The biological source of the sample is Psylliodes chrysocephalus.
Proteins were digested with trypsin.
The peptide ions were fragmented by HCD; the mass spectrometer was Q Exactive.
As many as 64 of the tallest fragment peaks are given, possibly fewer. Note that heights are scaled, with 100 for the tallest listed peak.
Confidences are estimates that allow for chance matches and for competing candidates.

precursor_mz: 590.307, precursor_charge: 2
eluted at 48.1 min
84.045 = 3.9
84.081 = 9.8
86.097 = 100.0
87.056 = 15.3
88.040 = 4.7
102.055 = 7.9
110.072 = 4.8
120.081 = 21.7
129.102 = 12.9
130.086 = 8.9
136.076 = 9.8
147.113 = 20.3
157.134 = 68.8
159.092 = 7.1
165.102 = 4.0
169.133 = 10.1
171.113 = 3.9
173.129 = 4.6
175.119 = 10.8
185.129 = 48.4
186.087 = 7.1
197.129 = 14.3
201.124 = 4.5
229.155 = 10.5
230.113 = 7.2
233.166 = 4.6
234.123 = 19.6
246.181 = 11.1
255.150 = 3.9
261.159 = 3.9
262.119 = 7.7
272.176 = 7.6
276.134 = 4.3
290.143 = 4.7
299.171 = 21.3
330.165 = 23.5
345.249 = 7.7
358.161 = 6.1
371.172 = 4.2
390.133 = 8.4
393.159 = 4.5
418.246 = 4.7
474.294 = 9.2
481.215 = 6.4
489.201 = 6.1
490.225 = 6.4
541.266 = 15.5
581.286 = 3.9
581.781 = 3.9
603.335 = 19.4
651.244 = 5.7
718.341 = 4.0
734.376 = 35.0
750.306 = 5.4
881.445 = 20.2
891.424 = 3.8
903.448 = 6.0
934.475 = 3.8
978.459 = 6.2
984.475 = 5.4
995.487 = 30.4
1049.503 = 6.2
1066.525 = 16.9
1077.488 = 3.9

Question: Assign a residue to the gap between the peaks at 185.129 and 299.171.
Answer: For a gap of 114.042, the match is asparagine (N), with residue mass 114.043.

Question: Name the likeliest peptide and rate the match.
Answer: LANFMEEVVK [high, 99%]

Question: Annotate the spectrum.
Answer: 86.097 immonium L/I | 157.134 a2 | 185.129 b2 | 734.376 y6 | 995.487 y8 | 120.081 immonium F | 299.171 b3 | 147.113 y1 | 881.445 y7 | 234.123 internal-NF-CO | 603.335 y5 | 1066.525 y9 | 87.056 immonium N | 129.102 y1-H2O | 246.181 y2 | 229.155 y2-NH3 | 84.081 immonium K-NH3 | 474.294 y4 | 130.086 y1-NH3 | 390.133 internal-MEE | 102.055 immonium E | 262.119 internal-NF | 345.249 y3 | 186.087 internal-AN | 1049.503 y9-NH3 | 978.459 y8-NH3 | 358.161 internal-EEV | 489.201 internal-MEEV | 393.159 internal-NFM | 84.045 immonium E-H2O

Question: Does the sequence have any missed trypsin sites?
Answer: Missed sites: 0.